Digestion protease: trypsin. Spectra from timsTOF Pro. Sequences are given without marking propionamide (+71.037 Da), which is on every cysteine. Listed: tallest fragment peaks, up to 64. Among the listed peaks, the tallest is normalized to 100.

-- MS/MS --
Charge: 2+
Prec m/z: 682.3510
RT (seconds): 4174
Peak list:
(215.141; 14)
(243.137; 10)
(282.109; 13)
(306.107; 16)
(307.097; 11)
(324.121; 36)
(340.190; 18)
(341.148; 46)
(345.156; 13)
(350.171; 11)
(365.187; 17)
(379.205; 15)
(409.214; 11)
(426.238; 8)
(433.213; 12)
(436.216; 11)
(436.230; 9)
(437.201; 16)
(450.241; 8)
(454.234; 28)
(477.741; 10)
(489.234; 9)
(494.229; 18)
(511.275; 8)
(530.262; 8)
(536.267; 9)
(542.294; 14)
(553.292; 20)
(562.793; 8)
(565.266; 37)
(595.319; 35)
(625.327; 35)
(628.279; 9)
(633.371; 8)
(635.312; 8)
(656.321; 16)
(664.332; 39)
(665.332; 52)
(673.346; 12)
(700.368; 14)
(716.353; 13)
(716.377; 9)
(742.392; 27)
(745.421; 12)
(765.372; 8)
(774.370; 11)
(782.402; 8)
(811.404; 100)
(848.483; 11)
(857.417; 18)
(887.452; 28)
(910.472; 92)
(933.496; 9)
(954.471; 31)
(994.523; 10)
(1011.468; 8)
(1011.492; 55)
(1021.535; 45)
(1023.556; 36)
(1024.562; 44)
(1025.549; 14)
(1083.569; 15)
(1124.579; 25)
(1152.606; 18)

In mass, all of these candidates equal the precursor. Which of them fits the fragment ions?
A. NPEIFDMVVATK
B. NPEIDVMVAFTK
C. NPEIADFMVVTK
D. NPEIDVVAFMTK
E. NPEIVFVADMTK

E = NPEIVFVADMTK. b and y ions that find a matching peak: 6 for A, 6 for B, 6 for C, 7 for D and 13 for E.

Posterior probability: 0.99
What each peak is: {"b3-NH3+": 324.121, "int PEI": 340.190, "b3+": 341.148, "y3+": 379.205, "a4+": 426.238, "b4-H2O+": 436.216, "b4-NH3+": 437.201, "b4+": 454.234, "y4+": 494.229, "b5-NH3+": 536.267, "b5+": 553.292, "y5+": 565.266, "y11++": 625.327, "y6+": 664.332, "p-H2O++": 673.346, "b6+": 700.368, "b7-NH3+": 782.402, "y7+": 811.404, "y8+": 910.472, "y9+": 1023.556, "y9+ isotope": 1024.562, "y10+": 1152.606}